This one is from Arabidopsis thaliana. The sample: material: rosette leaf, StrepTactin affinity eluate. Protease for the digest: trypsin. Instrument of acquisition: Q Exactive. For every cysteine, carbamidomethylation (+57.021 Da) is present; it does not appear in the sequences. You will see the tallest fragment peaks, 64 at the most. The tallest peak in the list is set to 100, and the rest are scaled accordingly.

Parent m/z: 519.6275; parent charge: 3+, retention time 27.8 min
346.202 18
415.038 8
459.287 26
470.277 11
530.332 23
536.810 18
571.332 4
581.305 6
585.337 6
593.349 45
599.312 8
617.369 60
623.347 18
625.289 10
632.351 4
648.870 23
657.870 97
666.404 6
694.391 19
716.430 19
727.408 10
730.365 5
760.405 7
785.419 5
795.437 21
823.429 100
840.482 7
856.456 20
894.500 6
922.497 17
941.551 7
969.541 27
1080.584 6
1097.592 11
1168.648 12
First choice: EIELRAEVSAIQAK
Match confidence: confident, 99%
Competing matches: none
Formula: C67H117N19O23 | Theoretical neutral mass: 1555.8570 Da | Bonds covered: 8 of 13 | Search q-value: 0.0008 | Protein: Chaperone protein ClpC1, chloroplastic (CLPC1, Q9FI56) | Protein's organism: Arabidopsis thaliana | Observed mass: 1555.861 Da | Residues the ladder does not order: E1-I2, R5-E7, Q12-K14
Fragment assignments:
346.202 18 y3
415.038 8 unknown
459.287 26 y4
470.277 11 unknown
530.332 23 y5
536.810 18 y10^2
571.332 4 unknown
581.305 6 unknown
585.337 6 unknown
593.349 45 y11^2
599.312 8 unknown
617.369 60 y6
623.347 18 b5-H2O
625.289 10 unknown
632.351 4 unknown
648.870 23 y12-H2O^2
657.870 97 y12^2
666.404 6 unknown
694.391 19 b6-H2O
716.430 19 y7
727.408 10 unknown
730.365 5 unknown
760.405 7 unknown
785.419 5 unknown
795.437 21 unknown
823.429 100 b7-H2O
840.482 7 unknown
856.456 20 unknown
894.500 6 unknown
922.497 17 b8-H2O
941.551 7 unknown
969.541 27 unknown
1080.584 6 b10-H2O
1097.592 11 unknown
1168.648 12 y11-NH3